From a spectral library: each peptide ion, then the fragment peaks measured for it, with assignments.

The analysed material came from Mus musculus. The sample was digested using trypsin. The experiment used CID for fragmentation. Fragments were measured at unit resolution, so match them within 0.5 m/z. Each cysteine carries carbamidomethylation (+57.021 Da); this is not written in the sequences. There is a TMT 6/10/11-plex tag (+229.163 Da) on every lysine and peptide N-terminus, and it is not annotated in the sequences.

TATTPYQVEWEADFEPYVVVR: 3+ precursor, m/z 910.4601
373.18,0.38 (y3)
374.13,0.12
604.16,0.30 (b4)
605.04,0.15 (b4 M+1)
605.95,0.09
610.90,0.18
631.14,0.09
662.15,0.13 (y11^2)
692.87,0.07
703.85,0.30 (b10^2)
706.82,0.09
732.24,0.96 (y6)
733.20,0.57 (y6 M+1)
756.56,0.09
768.33,0.43 (b11^2)
769.22,0.24
798.68,0.07
799.88,0.08
803.96,0.44 (b12^2)
831.28,0.07
852.51,0.10 (b13-18^2)
857.31,0.09
858.17,0.12
861.39,0.91 (y7)
862.39,0.32 (y7 M+1)
864.38,0.09 (b6)
875.84,0.09
879.49,0.07
883.32,0.20
884.22,0.53
885.06,0.13
886.01,0.16
887.90,0.08
889.20,0.24
890.56,0.10
892.90,0.11
893.97,0.09
897.10,0.07
898.88,0.19
901.60,0.10
902.37,0.08
921.19,0.09
925.53,0.12
926.41,0.12
930.73,0.08
931.73,0.07
934.10,0.22
935.18,1.00 (b14^2)
942.58,0.09
943.48,0.20
970.73,0.09
977.98,0.07
990.52,0.21 (b15-18^2 or y8-18)
992.18,0.09
993.40,0.10
999.03,0.26
999.82,0.74 (b15^2)
1000.80,0.12
1002.72,0.08
1007.19,0.07
1008.22,0.20 (y8)
1009.17,0.10 (y8 M+1)
1010.72,0.11
1016.50,0.07
1034.06,0.07
1043.96,0.07
1044.72,0.08
1045.92,0.08
1046.82,0.12
1056.98,0.09
1063.23,0.07 (y17^2)
1064.32,0.20
1066.21,0.07
1070.12,0.15
1077.85,0.49
1091.26,0.15
1092.18,0.14
1100.87,0.09
1102.18,0.09
1113.24,0.09
1118.47,0.12
1123.37,0.18 (y9)
1124.50,0.07 (y9 M+1)
1129.73,0.14 (b17^2)
1170.59,0.12
1179.01,0.95 (b18^2)
1179.95,0.46
1194.34,0.16 (y10)
1195.53,0.07 (y10 M+1)
1220.35,0.18 (b9)
1221.42,0.17 (b9 M+1)
1228.51,0.24 (b19^2)
1229.19,0.34
1278.23,0.42 (b20^2)
1278.98,0.23
1395.49,0.08
1406.41,0.07 (b10)
1997.47,0.08
1998.54,0.24
1999.59,0.10
ID confidence: almost certain

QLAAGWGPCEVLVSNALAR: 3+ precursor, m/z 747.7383
246.10,0.09 (y2)
359.17,0.05 (y3)
376.18,0.02
387.06,0.01
430.07,0.03 (y4)
443.56,0.02
444.26,0.02
457.28,0.02
471.15,0.01
471.98,0.01
542.20,0.02 (b3)
543.15,0.03
544.14,0.16 (y5)
545.19,0.05 (y5 M+1)
613.19,0.05
614.08,0.03
620.69,0.01
621.41,0.01
630.00,0.02
631.14,0.18 (y6)
632.21,0.06 (y6 M+1)
650.12,0.08 (b10^2)
650.82,0.04
656.03,0.03
657.06,0.01
661.48,0.01
664.86,0.08 (y12^2)
670.15,0.02
670.90,0.01
684.47,0.01
685.87,0.03
686.92,0.02
690.49,0.02
691.59,0.03
693.02,0.03 (y13^2)
693.93,0.03
698.44,0.02
700.03,0.37 (b11^2)
701.65,0.04
703.68,0.01
704.70,0.02
712.74,0.04
713.74,0.01
717.47,0.01
725.67,0.02
726.77,1.00
727.96,0.02
730.15,0.14 (y7)
731.05,0.07 (y7 M+1)
731.99,0.01
734.01,0.03
735.62,0.03
736.52,0.02
738.82,0.02
741.16,0.01
742.21,0.02
756.02,0.05
756.75,0.13 (b12^2)
766.55,0.01
773.15,0.01
786.52,0.03 (y14^2)
787.58,0.01
806.08,0.37 (b13^2)
807.68,0.01
814.48,0.02
816.46,0.02
826.73,0.01
833.71,0.02
835.82,0.01
840.11,0.04
840.90,0.05
843.22,0.07 (y8)
844.22,0.04 (y8 M+1)
845.36,0.01
849.64,0.16 (b14^2)
856.24,0.09 (b6)
857.22,0.06
873.18,0.01
897.42,0.01
898.35,0.02
906.46,0.01
913.21,0.04 (b7)
914.30,0.03 (b7 M+1)
915.49,0.02
921.74,0.01
929.10,0.01
942.20,0.45
943.39,0.03
984.47,0.01
985.32,0.02
986.34,0.02
989.84,0.03
990.81,0.02
998.47,0.27 (b17^2)
999.31,0.19
1033.68,0.05
1034.55,0.21
1043.38,0.01
1610.52,0.01
1611.43,0.01
ID confidence: almost certain